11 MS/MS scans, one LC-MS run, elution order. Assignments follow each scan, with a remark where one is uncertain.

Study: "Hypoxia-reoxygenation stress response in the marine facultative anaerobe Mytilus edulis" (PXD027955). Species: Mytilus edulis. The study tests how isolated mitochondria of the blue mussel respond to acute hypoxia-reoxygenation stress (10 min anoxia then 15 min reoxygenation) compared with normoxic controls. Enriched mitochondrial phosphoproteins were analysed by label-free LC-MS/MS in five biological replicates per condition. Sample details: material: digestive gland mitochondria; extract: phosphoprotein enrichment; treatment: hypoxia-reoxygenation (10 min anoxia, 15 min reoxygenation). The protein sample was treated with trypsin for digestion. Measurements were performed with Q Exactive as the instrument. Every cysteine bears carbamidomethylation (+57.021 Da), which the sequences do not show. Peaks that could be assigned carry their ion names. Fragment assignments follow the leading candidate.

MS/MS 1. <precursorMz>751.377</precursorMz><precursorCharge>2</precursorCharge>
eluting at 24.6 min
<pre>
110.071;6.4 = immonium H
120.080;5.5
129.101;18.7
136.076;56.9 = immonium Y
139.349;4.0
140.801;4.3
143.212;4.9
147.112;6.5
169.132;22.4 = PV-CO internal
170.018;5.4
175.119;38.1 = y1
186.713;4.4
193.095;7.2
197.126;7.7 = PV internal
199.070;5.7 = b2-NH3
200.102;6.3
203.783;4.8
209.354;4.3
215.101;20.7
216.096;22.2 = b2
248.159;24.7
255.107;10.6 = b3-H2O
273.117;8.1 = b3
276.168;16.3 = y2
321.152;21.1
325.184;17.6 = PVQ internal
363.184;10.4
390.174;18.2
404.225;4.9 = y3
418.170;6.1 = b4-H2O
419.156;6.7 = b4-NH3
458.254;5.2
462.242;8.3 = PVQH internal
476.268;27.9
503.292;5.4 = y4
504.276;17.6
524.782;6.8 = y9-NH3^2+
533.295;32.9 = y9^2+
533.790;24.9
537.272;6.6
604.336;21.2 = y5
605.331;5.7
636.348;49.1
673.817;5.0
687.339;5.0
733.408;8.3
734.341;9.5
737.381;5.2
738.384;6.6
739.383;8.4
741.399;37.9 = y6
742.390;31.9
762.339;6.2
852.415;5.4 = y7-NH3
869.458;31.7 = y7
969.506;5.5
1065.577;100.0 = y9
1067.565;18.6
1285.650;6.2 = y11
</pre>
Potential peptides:
  QSGYPVQHTVQTR picked at isotope +1 (0.90)
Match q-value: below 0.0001

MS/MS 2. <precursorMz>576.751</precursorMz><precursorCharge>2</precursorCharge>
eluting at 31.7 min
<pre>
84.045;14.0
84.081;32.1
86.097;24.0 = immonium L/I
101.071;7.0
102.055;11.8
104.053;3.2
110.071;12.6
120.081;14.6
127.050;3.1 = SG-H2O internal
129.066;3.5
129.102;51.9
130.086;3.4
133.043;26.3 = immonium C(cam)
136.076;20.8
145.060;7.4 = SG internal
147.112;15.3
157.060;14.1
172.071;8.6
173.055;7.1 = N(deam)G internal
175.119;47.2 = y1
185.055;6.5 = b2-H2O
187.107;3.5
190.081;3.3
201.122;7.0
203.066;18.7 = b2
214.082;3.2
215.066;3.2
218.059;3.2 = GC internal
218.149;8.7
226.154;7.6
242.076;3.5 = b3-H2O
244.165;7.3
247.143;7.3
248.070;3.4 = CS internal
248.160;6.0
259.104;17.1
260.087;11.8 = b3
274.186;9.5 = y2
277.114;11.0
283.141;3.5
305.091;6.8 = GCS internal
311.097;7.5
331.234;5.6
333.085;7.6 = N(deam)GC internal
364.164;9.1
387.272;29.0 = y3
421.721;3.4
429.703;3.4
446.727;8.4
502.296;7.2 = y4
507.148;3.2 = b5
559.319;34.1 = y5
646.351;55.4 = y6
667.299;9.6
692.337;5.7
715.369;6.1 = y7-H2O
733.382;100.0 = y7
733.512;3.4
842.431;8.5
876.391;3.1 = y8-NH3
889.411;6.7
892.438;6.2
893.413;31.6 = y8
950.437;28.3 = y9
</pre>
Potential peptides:
  SN(deam)GCSSGDIVR (0.98)
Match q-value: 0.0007

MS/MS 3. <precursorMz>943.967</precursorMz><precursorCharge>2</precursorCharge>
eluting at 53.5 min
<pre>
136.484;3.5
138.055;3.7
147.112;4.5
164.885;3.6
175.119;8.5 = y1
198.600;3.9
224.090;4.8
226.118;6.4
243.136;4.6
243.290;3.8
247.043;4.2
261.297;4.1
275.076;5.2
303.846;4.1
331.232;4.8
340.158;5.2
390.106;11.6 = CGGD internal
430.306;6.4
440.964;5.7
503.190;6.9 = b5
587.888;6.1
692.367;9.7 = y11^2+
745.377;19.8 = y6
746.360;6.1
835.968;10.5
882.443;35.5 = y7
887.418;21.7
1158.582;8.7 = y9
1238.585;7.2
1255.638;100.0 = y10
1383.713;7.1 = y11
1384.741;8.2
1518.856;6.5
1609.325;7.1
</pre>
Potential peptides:
  ICGGDKPYLHAEQLER picked at isotope +1 (0.90)
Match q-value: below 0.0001

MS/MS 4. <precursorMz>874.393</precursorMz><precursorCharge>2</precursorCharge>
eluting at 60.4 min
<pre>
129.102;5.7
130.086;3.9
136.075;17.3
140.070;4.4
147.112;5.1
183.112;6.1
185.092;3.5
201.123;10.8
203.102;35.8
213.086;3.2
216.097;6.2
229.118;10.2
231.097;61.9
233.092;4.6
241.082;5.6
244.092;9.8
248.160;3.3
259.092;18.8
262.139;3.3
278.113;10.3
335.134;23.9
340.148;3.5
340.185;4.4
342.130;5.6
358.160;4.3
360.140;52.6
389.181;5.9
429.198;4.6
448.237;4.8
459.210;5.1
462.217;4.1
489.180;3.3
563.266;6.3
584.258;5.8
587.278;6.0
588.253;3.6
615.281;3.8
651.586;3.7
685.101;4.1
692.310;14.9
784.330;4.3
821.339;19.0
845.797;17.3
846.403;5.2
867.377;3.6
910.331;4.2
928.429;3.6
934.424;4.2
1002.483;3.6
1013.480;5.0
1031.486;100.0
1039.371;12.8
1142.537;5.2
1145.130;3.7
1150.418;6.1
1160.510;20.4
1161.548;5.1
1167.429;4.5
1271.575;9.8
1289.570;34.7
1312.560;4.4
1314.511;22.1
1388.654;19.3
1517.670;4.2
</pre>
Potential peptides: no reliable match

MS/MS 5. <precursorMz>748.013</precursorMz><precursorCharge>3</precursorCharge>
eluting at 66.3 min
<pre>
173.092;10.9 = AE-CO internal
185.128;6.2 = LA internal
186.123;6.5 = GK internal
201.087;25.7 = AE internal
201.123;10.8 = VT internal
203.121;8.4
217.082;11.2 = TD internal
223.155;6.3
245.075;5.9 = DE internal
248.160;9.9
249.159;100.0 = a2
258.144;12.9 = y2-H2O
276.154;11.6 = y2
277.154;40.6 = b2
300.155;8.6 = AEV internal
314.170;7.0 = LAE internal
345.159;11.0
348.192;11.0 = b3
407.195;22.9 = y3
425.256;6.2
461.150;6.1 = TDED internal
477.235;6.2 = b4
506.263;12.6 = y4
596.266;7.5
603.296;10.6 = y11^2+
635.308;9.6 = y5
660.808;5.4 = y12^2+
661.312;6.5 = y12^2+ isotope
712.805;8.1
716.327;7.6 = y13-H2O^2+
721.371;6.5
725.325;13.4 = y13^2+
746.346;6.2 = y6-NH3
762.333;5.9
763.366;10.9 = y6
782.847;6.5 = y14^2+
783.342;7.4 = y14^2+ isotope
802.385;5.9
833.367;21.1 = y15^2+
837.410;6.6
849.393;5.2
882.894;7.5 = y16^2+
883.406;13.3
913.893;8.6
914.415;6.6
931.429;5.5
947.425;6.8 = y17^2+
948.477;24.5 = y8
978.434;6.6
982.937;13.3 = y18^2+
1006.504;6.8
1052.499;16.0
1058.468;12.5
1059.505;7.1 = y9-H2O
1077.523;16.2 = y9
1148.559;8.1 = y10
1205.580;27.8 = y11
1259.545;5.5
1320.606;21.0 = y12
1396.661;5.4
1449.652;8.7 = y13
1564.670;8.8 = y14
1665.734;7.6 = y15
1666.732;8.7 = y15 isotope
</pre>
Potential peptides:
  YLAEVTDEDGAEGKQEVMEK picked at isotope +1 (0.99)
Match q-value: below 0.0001

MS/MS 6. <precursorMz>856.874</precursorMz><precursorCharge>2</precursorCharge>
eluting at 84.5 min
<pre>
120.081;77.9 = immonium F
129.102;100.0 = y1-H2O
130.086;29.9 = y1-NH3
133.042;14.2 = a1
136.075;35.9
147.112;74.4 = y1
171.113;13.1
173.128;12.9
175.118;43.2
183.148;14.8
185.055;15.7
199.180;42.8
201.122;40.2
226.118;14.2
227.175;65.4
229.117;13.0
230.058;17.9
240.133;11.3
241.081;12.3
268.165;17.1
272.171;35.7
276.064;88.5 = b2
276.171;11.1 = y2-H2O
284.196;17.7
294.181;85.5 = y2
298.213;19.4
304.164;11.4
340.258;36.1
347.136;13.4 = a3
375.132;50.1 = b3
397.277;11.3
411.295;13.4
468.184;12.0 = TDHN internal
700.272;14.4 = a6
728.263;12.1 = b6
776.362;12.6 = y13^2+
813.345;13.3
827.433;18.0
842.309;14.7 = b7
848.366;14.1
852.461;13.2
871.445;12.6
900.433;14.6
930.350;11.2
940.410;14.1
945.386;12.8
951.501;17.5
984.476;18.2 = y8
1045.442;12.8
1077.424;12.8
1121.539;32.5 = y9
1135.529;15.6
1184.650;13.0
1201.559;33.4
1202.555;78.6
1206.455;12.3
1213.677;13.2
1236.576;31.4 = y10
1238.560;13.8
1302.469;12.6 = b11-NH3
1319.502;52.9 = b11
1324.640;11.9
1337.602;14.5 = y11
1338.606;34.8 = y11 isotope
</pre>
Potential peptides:
  CDVTDHNSFENVFK picked at isotope +1 (0.99)
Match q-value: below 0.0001

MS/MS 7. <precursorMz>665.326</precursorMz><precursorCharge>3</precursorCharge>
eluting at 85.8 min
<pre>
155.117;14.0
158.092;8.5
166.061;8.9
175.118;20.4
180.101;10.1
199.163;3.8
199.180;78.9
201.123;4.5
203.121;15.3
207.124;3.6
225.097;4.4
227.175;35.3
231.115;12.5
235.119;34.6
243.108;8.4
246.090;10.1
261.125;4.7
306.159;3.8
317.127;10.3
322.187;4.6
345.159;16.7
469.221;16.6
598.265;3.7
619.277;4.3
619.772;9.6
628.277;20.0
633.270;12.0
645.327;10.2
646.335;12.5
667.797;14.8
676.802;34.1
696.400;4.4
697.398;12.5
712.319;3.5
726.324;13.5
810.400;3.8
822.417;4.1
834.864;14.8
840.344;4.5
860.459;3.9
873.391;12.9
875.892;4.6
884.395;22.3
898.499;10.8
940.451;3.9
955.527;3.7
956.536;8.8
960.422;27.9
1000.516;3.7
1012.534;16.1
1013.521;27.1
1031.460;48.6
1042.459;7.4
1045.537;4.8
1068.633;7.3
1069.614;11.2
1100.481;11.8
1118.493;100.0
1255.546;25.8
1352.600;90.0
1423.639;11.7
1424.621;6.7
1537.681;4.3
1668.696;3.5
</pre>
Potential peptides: no confident match

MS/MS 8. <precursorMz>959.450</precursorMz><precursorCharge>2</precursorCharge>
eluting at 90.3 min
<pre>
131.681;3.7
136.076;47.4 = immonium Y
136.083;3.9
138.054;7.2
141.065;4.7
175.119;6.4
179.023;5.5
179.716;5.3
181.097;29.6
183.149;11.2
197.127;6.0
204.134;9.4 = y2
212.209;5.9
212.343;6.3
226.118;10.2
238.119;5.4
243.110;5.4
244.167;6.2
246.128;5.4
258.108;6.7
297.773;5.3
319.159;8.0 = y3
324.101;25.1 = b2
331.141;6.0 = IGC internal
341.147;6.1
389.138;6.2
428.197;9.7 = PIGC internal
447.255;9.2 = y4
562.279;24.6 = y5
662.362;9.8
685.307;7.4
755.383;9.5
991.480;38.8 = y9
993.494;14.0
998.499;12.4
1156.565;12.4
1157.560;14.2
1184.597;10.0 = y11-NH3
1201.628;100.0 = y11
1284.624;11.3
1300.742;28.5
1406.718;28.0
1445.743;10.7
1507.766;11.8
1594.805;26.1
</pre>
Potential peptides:
  YCSTGFPIGCLVDKDGK picked at isotope +1 (0.90)
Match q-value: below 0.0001

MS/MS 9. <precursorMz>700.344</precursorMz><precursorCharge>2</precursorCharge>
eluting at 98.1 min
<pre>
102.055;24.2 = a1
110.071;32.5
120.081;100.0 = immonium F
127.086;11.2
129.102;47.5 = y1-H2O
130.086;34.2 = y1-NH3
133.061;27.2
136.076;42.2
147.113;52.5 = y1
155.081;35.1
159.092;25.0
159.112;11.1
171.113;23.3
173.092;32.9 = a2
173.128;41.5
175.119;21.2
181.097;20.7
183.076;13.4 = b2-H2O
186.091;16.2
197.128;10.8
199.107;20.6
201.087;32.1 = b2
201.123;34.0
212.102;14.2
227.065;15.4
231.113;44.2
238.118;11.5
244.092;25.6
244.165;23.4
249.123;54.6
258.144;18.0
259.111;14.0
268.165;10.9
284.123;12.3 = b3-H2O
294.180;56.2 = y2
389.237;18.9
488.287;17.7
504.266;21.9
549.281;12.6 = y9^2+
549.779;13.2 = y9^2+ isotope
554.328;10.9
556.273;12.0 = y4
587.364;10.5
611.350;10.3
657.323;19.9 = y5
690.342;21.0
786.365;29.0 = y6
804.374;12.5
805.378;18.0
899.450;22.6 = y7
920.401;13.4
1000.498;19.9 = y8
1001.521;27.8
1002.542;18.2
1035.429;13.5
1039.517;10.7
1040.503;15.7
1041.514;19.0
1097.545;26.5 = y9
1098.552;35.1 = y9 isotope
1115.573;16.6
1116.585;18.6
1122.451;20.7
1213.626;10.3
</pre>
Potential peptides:
  EATPTIETFDFK picked at isotope +1 (0.99)
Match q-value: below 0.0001

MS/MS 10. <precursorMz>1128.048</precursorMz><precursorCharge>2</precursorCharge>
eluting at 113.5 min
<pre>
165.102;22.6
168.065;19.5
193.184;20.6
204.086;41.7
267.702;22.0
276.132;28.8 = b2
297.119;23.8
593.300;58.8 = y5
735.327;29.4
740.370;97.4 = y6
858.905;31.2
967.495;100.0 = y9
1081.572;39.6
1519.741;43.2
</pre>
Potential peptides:
  FQGSSTQSTSYIGAVFNFNAK picked at isotope +1 (0.60)

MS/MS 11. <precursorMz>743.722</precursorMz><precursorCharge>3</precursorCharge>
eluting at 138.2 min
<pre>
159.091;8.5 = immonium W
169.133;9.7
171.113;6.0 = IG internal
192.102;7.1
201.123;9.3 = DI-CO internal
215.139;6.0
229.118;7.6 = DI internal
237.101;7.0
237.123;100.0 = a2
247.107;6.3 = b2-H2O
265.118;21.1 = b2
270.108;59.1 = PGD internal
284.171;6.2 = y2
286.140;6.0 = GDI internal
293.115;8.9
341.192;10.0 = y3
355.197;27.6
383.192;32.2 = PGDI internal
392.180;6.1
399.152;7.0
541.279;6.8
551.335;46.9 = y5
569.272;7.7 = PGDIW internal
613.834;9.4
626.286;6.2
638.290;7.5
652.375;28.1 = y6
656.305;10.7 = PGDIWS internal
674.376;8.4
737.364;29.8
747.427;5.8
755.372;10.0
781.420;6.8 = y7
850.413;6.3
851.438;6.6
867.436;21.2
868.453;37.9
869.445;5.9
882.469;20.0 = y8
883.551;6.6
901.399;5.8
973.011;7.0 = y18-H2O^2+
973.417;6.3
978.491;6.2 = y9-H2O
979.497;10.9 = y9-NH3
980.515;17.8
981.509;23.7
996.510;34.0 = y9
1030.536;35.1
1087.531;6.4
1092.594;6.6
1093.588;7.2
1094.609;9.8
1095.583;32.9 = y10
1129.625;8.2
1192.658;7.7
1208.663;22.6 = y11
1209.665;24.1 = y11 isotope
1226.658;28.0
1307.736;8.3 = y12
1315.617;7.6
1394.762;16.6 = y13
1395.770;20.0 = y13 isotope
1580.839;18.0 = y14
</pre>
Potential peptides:
  TYPGDIWSVIVNTETPIGHK picked at isotope +2 (0.99)
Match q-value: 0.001